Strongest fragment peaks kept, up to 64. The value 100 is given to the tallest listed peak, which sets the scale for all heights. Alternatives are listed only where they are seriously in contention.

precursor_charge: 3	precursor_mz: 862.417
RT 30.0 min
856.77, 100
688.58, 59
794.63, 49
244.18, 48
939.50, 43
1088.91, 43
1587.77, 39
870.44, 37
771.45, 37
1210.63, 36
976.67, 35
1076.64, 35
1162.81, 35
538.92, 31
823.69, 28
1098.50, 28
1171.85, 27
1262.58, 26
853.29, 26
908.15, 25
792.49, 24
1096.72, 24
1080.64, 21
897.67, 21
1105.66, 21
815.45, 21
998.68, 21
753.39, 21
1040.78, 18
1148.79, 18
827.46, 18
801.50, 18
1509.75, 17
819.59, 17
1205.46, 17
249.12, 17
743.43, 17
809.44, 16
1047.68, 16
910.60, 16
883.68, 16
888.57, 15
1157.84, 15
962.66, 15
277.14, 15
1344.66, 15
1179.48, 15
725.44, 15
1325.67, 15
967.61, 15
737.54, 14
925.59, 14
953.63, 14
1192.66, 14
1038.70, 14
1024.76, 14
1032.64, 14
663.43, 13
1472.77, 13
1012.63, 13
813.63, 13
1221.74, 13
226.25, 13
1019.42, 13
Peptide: EFVEEHVKPDIGDHFE(cam)AGTFPK
Match confidence: 45%
Other candidates: EFVEEHVKPDIGDH(cam)FEAGTFPK (15%); EFVEEHVKPDIGD(cam)HFEAGTFPK (5%)
Measured neutral mass: 2584.229 Da
Ions assigned under the best match:
- 226.25: y2-H2O
- 244.18: y2
- 249.12: a2
- 277.14: b2
- 688.58: y12^2
- 753.39: b6-H2O
- 771.45: b6
- 794.63: y14^2
- 819.59: y21^3
- 856.77: prec-H2O^3
- 870.44: b7
- 908.15: y16^2
- 953.63: y8
- 967.61: y17-H2O^2
- 976.67: y17^2
- 1019.42: b17^2
- 1038.70: b18-H2O^2
- 1047.68: b18^2
- 1096.72: y19-H2O^2
- 1098.50: b19^2
- 1105.66: y19^2
- 1162.81: b20-H2O^2
- 1171.85: b20^2
- 1192.66: b10-H2O
- 1205.46: y10
- 1210.63: b10
- 1262.58: y11
- 1587.77: y14

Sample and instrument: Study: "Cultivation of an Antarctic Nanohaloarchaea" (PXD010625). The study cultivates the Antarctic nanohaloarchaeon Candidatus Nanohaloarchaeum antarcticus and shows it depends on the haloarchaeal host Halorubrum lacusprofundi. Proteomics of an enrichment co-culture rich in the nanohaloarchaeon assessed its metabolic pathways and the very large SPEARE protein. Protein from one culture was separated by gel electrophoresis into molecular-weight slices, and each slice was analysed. The sample: run type: fraction series; organism: Candidatus Nanohaloarchaeum antarcticus with Halorubrum lacusprofundi (enrichment co-culture); material: cells (whole cell protein extract); extract: SDS-PAGE gel slice, in-gel trypsin digest; fraction: gel slice below 52 kDa. Digestion protease: trypsin. Acquisition instrument: Orbitrap Fusion Lumos. Fragment tolerance: 0.5 m/z.